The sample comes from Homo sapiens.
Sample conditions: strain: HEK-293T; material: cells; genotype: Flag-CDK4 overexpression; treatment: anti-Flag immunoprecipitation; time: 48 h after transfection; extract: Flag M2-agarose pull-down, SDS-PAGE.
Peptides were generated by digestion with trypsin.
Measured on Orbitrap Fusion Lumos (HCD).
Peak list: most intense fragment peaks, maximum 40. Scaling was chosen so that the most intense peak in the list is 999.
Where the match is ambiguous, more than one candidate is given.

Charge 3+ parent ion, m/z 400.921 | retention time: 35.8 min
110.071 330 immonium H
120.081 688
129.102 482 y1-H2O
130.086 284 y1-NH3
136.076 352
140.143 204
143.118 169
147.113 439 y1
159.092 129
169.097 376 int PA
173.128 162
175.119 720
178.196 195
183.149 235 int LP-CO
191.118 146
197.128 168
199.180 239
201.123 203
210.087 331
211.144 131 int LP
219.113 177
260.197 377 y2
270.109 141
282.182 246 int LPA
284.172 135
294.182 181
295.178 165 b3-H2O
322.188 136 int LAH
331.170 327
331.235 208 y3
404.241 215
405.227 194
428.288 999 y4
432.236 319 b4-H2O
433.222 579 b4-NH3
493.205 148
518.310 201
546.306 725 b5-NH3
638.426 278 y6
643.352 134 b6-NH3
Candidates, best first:
- QLAHLPLPALK: 99%
Modified residues: none
Formula: C57H97N15O13
Matched intensity: 54%
Backbone bonds with an ion: 5 of 10
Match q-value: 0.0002
Protein: 1-phosphatidylinositol 4,5-bisphosphate phosphodiesterase eta-1 (PLCH1, Q4KWH8)
Observed mass: 1199.741 Da